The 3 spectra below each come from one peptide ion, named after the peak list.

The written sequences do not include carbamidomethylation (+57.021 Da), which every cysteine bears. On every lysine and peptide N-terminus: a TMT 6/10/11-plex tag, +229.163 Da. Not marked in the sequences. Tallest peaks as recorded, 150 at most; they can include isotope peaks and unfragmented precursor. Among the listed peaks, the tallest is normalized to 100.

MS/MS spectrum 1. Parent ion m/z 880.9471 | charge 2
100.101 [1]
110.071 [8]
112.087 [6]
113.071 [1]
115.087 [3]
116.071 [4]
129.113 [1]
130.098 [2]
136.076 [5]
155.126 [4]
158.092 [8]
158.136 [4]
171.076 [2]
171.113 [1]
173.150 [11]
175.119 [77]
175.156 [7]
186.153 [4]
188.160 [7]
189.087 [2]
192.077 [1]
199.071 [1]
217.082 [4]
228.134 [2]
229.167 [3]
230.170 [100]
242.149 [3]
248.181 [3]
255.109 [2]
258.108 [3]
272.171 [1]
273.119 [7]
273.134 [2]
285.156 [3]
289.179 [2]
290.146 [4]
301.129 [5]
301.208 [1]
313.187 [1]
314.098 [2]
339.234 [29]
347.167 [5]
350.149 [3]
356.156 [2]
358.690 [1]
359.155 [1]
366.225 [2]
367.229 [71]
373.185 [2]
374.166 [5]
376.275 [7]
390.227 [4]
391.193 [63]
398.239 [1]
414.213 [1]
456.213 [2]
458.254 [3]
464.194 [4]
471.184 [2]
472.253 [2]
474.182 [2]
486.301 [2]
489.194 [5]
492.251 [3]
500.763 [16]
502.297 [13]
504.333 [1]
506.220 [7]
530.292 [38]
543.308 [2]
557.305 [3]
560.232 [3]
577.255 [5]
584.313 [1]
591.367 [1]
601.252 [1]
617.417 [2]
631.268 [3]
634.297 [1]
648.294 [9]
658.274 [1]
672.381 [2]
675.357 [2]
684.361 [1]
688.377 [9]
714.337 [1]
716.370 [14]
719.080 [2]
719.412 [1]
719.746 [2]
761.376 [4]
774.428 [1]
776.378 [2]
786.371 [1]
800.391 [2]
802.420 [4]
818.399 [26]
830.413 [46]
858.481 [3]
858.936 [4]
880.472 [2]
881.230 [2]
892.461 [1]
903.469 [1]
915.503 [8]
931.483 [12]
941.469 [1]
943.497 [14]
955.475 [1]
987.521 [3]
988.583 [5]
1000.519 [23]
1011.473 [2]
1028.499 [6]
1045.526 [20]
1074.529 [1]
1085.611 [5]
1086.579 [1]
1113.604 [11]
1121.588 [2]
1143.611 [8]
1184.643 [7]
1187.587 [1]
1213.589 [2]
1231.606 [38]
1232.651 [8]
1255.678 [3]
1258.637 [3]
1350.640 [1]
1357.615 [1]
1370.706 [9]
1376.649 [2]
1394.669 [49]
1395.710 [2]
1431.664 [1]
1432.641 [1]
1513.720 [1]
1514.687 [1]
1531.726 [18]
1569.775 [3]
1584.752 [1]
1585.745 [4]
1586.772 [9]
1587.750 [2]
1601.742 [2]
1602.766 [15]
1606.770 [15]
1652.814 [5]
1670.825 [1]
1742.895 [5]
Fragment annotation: 175.119 is y(1); 290.146 is y(2); 391.193 is y(3); 506.220 is y(4); 577.255 is y(5); 648.294 is y(6); 761.376 is y(7); 818.399 is y(8); 931.483 is y(9); 1045.526 is y(10); 1231.606 is y(11); 1394.669 is y(12); 367.229 is b(1); 530.292 is b(2); 716.370 is b(3); 830.413 is b(4); 943.497 is b(5); 1000.519 is b(6); 500.763 is b(6)++; 1113.604 is b(7); 557.305 is b(7)++; 1184.643 is b(8); 1255.678 is b(9); 1370.706 is b(10); 1586.772 is b(12); 158.092 is y(1)-NH3; 273.119 is y(2)-NH3; 373.185 is y(3)-H2O; 374.166 is y(3)-NH3; 489.194 is y(4)-NH3; 560.232 is y(5)-NH3; 631.268 is y(6)-NH3; 800.391 is y(8)-H2O; 1028.499 is y(10)-NH3; 1213.589 is y(11)-H2O; 1376.649 is y(12)-H2O; 492.251 is b(6)-NH3++; 584.313 is b(8)-NH3++; 339.234 is a(1); 502.297 is a(2); 688.377 is a(3); 802.420 is a(4); 915.503 is a(5); 1085.611 is a(7); 171.113 is internal IG; 189.087 is internal DT-CO; 199.071 is internal DT-H2O; 217.082 is internal DT; 228.134 is internal NI; 242.149 is internal GIA; 258.108 is internal AAD; 273.134 is internal WN-CO; 285.156 is internal NIG; 301.129 is internal WN; 313.187 is internal GIAA; 350.149 is internal YW; 359.155 is internal AADT; 398.239 is internal NIGI; 414.213 is internal WNI; 464.194 is internal YWN; 110.071 is imm(H); 112.087 is imm(R-NH3); 129.113 is imm(R); 136.076 is imm(Y); 230.170 is intact tag
Top candidate: HYWNIGIAADTDR
Confidence in the match: very high

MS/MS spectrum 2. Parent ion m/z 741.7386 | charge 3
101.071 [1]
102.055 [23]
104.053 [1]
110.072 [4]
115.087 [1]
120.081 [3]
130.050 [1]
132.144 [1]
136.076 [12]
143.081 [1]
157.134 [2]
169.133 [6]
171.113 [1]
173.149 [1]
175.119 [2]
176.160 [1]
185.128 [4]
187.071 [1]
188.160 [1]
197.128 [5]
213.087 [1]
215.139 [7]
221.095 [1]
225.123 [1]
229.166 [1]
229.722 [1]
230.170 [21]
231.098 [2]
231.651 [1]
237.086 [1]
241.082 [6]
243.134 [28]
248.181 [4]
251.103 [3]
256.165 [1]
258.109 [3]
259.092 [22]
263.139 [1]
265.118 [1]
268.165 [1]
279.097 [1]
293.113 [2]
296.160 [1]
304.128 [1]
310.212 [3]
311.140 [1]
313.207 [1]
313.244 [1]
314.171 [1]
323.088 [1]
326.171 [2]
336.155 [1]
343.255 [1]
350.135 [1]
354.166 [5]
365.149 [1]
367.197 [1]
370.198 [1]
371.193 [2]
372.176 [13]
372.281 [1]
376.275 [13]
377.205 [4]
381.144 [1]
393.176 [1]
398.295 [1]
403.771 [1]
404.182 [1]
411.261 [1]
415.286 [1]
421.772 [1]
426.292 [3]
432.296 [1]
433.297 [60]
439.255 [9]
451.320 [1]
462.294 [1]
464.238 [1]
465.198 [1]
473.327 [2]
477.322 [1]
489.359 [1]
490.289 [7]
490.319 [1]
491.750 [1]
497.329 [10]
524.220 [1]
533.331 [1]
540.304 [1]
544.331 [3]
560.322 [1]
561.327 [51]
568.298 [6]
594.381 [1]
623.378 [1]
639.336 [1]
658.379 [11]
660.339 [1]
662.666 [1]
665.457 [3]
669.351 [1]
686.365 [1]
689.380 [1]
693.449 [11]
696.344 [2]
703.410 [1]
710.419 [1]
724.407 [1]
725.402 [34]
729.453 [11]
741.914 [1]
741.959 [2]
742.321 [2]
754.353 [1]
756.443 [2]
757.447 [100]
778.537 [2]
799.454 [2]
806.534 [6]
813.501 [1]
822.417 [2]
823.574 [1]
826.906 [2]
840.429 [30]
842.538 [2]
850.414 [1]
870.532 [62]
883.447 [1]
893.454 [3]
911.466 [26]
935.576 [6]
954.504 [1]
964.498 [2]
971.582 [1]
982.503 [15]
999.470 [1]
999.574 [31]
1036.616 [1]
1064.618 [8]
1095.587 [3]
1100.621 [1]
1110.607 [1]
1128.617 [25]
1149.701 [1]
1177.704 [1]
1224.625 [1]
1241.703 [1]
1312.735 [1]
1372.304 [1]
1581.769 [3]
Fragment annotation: 376.275 is y(1); 433.297 is y(2); 725.402 is y(4); 840.429 is y(5); 911.466 is y(6); 982.503 is y(7); 491.750 is y(7)++; 1095.587 is y(8); 1224.625 is y(9); 377.205 is b(1); 490.289 is b(2); 561.327 is b(3); 658.379 is b(4); 757.447 is b(5); 870.532 is b(6); 999.574 is b(7); 1128.617 is b(8); 1241.703 is b(9); 1312.735 is b(10); 415.286 is y(2)-H2O; 544.331 is y(3)-H2O; 822.417 is y(5)-H2O; 893.454 is y(6)-H2O; 964.498 is y(7)-H2O; 426.292 is b(2)-CH4SO; 497.329 is b(3)-CH4SO; 594.381 is b(4)-CH4SO; 693.449 is b(5)-CH4SO; 806.534 is b(6)-CH4SO; 935.576 is b(7)-CH4SO; 1064.618 is b(8)-CH4SO; 1110.607 is b(8)-H2O; 1177.704 is b(9)-CH4SO; 462.294 is a(2); 533.331 is a(3); 729.453 is a(5); 842.538 is a(6); 971.582 is a(7); 1100.621 is a(8); 115.087 is internal AA-CO; 143.081 is internal AA; 157.134 is internal IA-CO; 169.133 is internal PV-CO; 185.128 is internal IA; 187.071 is internal AD; 197.128 is internal PV; 215.139 is internal LE-CO; 225.123 is internal LE-H2O; 231.098 is internal EE-CO; 241.082 is internal EE-H2O; 243.134 is internal LE; 251.103 is internal DY-CO; 256.165 is internal LAA; 258.109 is internal AAD; 259.092 is internal EE; 265.118 is internal YE-CO; 268.165 is internal APV; 279.097 is internal DY; 293.113 is internal YE; 296.160 is internal ELA-H2O; 310.212 is internal PVL; 314.171 is internal ELA; 350.135 is internal ADY; 354.166 is internal LEE-H2O; 371.193 is internal LAAD; 372.176 is internal LEE; 439.255 is internal PVLE; 568.298 is internal PVLEE; 102.055 is imm(E); 104.053 is imm(M); 136.076 is imm(Y); 230.170 is intact tag
Top candidate: M(ox)IAPVLEELAADYEGK
Confidence in the match: very high

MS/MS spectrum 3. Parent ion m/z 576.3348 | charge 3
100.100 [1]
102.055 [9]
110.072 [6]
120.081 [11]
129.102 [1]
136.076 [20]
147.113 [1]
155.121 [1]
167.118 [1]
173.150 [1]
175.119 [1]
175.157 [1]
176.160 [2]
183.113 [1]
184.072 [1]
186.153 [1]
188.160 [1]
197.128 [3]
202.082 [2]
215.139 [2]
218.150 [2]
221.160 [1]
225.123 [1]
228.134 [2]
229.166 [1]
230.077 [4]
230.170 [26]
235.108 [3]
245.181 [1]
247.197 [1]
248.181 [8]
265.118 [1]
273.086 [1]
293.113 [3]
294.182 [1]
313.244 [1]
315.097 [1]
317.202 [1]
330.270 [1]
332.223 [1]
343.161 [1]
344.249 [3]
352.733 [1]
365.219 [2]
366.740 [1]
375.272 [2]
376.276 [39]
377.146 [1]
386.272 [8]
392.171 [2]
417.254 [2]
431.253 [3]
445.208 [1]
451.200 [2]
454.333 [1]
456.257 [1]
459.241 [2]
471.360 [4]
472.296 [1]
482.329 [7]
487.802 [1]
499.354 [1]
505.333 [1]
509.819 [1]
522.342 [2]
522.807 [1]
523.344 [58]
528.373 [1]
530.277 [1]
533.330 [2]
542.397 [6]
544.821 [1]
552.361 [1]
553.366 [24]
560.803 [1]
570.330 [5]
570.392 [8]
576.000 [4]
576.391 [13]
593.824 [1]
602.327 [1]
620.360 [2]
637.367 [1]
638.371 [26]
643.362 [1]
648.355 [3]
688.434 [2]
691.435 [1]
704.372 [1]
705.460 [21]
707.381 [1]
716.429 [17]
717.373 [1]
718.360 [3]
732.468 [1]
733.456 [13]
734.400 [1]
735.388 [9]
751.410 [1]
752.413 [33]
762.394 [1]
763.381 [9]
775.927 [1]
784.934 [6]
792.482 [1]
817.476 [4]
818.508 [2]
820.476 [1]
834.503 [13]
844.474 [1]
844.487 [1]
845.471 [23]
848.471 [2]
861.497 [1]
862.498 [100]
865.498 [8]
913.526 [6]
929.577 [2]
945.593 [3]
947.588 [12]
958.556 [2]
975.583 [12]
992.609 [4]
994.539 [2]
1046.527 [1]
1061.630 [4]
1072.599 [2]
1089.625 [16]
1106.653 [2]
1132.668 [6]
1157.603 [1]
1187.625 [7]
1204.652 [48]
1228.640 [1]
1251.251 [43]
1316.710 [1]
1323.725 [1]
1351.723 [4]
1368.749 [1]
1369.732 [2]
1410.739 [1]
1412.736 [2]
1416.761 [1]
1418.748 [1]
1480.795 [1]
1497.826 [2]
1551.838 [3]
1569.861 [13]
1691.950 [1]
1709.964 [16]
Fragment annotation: 376.276 is y(1); 523.344 is y(2); 638.371 is y(3); 752.413 is y(4); 865.498 is y(5); 994.539 is y(6); 1157.603 is y(7); 1228.640 is y(8); 386.272 is b(1); 499.354 is b(2); 570.392 is b(3); 733.456 is b(4); 862.498 is b(5); 975.583 is b(6); 1089.625 is b(7); 1204.652 is b(8); 1351.723 is b(9); 505.333 is y(2)-H2O; 620.360 is y(3)-H2O; 734.400 is y(4)-H2O; 735.388 is y(4)-NH3; 848.471 is y(5)-NH3; 1323.725 is y(9)-H2O; 482.329 is b(2)-NH3; 553.366 is b(3)-NH3; 716.429 is b(4)-NH3; 844.487 is b(5)-H2O; 845.471 is b(5)-NH3; 958.556 is b(6)-NH3; 1072.599 is b(7)-NH3; 1187.625 is b(8)-NH3; 593.824 is b(8)-H2O++; 471.360 is a(2); 542.397 is a(3); 705.460 is a(4); 834.503 is a(5); 947.588 is a(6); 1061.630 is a(7); 570.330 is parent-H2O+++; 202.082 is internal ND-CO; 228.134 is internal IN; 230.077 is internal ND; 235.108 is internal AY; 265.118 is internal YE-CO; 293.113 is internal YE; 343.161 is internal IND; 377.146 is internal NDF; 102.055 is imm(E); 120.081 is imm(F); 136.076 is imm(Y); 230.170 is intact tag
Top candidate: RLAYEINDFK
Confidence in the match: very high

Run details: The sample originates from Staphylococcus aureus. Proteins were subjected to digestion with trypsin. Note that the instrument was Q Exactive.